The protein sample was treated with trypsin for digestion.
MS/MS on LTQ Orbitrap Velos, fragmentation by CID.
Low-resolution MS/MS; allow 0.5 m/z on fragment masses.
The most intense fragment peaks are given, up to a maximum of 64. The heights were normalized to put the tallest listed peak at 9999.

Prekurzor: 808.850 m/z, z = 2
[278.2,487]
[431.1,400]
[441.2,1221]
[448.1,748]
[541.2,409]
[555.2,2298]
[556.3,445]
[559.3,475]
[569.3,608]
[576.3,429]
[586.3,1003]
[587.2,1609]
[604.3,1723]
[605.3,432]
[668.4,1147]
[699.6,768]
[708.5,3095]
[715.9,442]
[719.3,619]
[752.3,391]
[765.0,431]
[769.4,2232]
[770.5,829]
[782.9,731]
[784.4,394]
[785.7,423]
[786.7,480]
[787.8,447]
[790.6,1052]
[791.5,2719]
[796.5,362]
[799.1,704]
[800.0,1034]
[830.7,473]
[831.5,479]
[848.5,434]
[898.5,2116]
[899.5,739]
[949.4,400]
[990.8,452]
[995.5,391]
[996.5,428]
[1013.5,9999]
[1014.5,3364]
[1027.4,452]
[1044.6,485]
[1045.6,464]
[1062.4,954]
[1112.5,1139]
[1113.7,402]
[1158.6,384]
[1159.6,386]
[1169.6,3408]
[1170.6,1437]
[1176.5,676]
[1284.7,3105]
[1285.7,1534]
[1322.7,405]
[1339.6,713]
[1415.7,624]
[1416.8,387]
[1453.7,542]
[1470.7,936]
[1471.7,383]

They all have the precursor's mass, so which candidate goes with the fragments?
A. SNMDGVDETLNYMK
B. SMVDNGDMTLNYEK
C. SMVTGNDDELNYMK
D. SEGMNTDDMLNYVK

Candidate A, SNMDGVDETLNYMK.

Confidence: 99%
Marked peaks:
- y(2), 278.2
- y(3), 441.2
- y(4), 555.2
- y(5), 668.4
- y(6), 769.4
- y(7), 898.5
- y(8), 1013.5
- y(9), 1112.5
- y(10), 1169.6
- y(11), 1284.7
- y(12), 1415.7
- y(12)++, 708.5
- b(4), 448.1
- b(6), 604.3
- b(7), 719.3
- b(8), 848.5
- b(9), 949.4
- b(10), 1062.4
- b(11), 1176.5
- b(12), 1339.6
- b(13), 1470.7
- y(8)-H2O, 995.5
- y(8)-NH3, 996.5
- b(4)-NH3, 431.1
- b(6)-H2O, 586.3
- b(6)-NH3, 587.2
- b(10)-H2O, 1044.6
- b(11)-H2O, 1158.6
- b(11)-NH3, 1159.6
- b(13)-NH3, 1453.7
- a(6), 576.3
- parent-H2O++, 800.0
- y(4) 13C, 556.3
- b(6) 13C, 605.3
- y(6) 13C, 770.5
- y(7) 13C, 899.5
- y(8) 13C, 1014.5
- y(9) 13C, 1113.7
- y(10) 13C, 1170.6
- y(11) 13C, 1285.7
- y(12) 13C, 1416.8
- b(13) 13C, 1471.7